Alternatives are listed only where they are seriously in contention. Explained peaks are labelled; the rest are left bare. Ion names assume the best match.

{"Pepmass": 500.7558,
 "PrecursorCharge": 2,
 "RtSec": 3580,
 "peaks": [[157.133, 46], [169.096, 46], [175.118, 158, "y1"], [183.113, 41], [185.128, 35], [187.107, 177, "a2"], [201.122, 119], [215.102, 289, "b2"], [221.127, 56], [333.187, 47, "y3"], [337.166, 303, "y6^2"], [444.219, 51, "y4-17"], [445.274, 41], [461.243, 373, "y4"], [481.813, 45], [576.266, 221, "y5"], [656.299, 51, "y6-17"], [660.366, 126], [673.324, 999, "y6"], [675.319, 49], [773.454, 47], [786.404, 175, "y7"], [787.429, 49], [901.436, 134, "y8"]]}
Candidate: VDLPDQASR
Chance of being right: 99%
Other candidates: -
Modifications: none; Elemental formula: C41H69N13O16; Calculated mass: 999.4985 Da; Share of listed intensity explained: 81%; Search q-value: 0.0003; Residues whose order the peaks leave open: A7-S8

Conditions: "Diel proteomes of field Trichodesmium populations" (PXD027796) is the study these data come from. Conditions of this sample: organism: Trichodesmium; material: colonies of mixed morphology; setting: open ocean surface, subtropical Atlantic; extract: SDS protein extract, tryptic digest. Proteolysis was carried out with trypsin. Note that the instrument was Q Exactive HF.